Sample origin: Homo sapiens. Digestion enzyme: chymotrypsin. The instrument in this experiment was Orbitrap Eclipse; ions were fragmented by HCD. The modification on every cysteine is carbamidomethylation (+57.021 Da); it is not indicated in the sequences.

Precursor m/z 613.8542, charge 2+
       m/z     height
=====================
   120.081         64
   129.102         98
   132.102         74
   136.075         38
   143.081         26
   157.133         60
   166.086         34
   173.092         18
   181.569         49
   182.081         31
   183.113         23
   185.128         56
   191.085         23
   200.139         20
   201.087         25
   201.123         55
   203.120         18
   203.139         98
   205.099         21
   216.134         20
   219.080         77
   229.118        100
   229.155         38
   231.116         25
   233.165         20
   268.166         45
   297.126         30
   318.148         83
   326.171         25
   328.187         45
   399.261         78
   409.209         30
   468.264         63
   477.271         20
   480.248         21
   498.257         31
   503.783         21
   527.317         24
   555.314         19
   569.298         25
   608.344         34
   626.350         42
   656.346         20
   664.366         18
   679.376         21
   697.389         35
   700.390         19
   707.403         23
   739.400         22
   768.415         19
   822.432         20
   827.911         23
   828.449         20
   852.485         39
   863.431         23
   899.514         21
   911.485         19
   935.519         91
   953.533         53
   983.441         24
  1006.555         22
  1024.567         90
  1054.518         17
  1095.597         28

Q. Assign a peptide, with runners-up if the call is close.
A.
* LDVAKPDLTAAL | 99%

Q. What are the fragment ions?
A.
132.102  y1
185.128  y2-H2O
201.123  a2
203.139  y2
229.118  b2
326.171  internal PDL
328.187  b3
468.264  b9-H2O²⁺
477.271  b9²⁺
498.257  internal PDLTA
503.783  b10-H2O²⁺
527.317  b5
700.390  y7
739.400  b7
852.485  b8
899.514  y9
935.519  b9-H2O
953.533  b9
1006.555  b10-H2O
1024.567  b10
1095.597  b11

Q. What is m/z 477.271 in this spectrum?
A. Ion b9²⁺ is the peak at m/z 477.271: the first 9 residues (LDVAKPDLT), charge 2+.

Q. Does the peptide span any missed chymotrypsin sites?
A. The number of missed sites is 2: after L1 and L8.

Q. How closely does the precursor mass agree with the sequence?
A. The calculated m/z is 613.8532, so the error is +1.7 ppm.